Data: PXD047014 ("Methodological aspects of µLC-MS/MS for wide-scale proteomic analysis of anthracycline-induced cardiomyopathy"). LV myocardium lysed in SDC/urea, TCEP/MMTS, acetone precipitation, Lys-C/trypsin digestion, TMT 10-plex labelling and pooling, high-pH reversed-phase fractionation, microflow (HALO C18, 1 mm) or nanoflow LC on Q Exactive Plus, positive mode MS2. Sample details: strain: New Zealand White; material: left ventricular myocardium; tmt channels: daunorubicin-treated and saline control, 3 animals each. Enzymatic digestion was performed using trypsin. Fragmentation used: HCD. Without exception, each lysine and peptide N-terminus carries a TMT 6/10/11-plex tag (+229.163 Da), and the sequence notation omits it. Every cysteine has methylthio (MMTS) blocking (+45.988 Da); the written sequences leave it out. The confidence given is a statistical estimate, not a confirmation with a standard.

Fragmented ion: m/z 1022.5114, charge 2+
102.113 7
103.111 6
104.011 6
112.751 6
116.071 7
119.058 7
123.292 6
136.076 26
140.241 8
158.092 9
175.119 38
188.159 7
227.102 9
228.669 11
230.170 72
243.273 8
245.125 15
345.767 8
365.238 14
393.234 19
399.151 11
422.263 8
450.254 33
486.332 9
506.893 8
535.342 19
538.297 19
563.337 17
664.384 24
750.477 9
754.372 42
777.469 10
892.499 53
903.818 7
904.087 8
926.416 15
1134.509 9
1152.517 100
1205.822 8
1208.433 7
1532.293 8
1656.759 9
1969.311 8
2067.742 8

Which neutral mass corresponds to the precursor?
(m/z − 1.00728) × 2 = 2043.008 Da.

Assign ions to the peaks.
1152.517 -> y10, 230.170 -> whole tag, 892.499 -> b6, 754.372 -> y6, 175.119 -> y1, 450.254 -> b2, 136.076 -> imm. Y, 664.384 -> b4, 535.342 -> a3, 393.234 -> b1, 538.297 -> y4, 563.337 -> b3, 926.416 -> y8, 245.125 -> y2-NH3, 365.238 -> a1, 399.151 -> int(DPEG), 777.469 -> b5, 227.102 -> int(PE), 1134.509 -> y10-H2O, 158.092 -> y1-NH3, 422.263 -> a2

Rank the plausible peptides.
YGLTLDPEGDSEYLSR
Conf.: 0.99